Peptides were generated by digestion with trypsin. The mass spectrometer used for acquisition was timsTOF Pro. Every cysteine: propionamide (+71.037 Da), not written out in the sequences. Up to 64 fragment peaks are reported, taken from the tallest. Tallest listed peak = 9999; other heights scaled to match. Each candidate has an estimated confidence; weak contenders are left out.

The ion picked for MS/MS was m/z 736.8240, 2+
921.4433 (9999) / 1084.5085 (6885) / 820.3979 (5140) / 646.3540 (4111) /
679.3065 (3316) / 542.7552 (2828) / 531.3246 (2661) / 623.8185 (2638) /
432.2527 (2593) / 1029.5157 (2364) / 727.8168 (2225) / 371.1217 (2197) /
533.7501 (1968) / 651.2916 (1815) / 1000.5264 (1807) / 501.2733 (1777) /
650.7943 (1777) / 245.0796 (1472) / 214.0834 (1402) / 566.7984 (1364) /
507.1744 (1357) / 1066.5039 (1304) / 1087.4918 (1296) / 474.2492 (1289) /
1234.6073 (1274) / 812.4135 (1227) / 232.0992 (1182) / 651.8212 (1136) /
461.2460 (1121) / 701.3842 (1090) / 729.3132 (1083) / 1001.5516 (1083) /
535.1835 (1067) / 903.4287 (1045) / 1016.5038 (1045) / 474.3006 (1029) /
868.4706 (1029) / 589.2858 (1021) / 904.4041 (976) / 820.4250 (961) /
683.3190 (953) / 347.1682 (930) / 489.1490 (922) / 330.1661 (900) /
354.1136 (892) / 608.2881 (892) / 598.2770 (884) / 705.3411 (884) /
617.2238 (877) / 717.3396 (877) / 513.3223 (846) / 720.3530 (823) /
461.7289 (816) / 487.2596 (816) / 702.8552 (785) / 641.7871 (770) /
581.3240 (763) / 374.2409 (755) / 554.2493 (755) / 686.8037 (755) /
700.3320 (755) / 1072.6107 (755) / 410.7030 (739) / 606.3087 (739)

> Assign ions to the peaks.
432.25 is y3 +EKR, 531.32 is y4 +V, 646.35 is y5 +D, 820.40 is y6 +C, 410.70 is y6(2+), 921.44 is y7 +T, 1084.51 is y8 +Y, 542.76 is y8(2+), 650.79 is y10(2+) +SE, 679.31 is y11(2+) +G, 903.43 is y7-H2O, 1066.50 is y8-H2O, 533.75 is y8-H2O(2+), 598.28 is y9-H2O(2+), 641.79 is y10-H2O(2+), 371.12 is b4-H2O, 727.82 is prec-H2O(2+), 651.29 is y10(2+) 13C

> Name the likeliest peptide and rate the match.
DGSEYTCDVEKR 99%